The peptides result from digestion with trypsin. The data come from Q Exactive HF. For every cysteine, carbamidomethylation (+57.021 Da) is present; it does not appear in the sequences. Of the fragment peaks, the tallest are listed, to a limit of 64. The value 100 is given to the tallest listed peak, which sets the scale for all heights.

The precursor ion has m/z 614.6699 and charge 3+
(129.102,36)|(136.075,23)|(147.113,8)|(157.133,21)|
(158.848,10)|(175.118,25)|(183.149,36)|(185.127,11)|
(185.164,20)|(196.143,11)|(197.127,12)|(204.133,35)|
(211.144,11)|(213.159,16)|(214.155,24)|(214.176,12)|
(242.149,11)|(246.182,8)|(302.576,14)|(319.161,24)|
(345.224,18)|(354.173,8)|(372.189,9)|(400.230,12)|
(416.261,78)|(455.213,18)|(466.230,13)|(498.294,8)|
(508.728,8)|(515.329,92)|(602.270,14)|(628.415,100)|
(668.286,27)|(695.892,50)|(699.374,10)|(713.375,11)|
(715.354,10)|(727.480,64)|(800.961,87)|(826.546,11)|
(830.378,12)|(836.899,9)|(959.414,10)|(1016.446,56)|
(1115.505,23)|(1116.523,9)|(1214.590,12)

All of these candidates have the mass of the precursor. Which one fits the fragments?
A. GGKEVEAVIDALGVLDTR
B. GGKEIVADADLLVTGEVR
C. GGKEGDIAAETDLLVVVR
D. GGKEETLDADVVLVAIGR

Candidate D, GGKEETLDADVVLVAIGR.

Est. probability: 0.99
Fragment ions: 157.133 AI-CO internal | 175.118 y1 | 185.127 AI internal | 185.164 VL-CO internal | 213.159 VL internal | 242.149 AIG internal | 345.224 y3 | 354.173 b4-H2O | 372.189 b4 | 416.261 y4 | 498.294 y5-NH3 | 508.728 b10^2 | 515.329 y5 | 602.270 b6 | 628.415 y6 | 715.354 b7 | 727.480 y7 | 826.546 y8 | 830.378 b8 | 1016.446 b10 | 1115.505 b11 | 1214.590 b12